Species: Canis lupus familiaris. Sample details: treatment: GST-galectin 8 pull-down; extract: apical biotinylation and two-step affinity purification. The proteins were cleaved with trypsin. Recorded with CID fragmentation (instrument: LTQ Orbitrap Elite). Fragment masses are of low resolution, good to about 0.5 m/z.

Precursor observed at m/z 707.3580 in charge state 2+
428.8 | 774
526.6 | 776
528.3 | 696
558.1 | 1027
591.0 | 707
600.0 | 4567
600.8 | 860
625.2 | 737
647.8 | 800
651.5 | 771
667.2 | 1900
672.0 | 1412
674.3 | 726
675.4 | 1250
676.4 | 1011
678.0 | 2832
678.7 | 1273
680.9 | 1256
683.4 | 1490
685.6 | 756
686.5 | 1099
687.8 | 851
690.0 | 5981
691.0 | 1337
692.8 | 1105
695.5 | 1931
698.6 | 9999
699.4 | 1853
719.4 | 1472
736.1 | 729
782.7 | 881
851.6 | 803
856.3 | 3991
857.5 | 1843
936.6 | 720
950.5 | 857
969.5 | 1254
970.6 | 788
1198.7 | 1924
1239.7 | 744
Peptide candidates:
1) SQTGALHTTAVGDR - 90%
Modified residues: none
Calculated monoisotopic mass: 1412.7008 Da
Error: +0.5 ppm
Share of listed intensity explained: 47%
Bond coverage: 5 of 13
Protein match: Transmembrane protein 41B (TMEM41B, A0A8C0RER8)
Protein positions: 10-23
Neutral mass: 1412.701 Da
Peak annotations: prec-H2O^2+ 698.6 | y12^2+ 600.0 | y8 856.3 | b7 695.5 | y12 1198.7 | y8 M+1 857.5 | y7 719.4 | y9 969.5 | b10-H2O 950.5 | y9 M+1 970.6 | y8^2+ 428.8 | b13 1239.7 | y12-H2O^2+ 591.0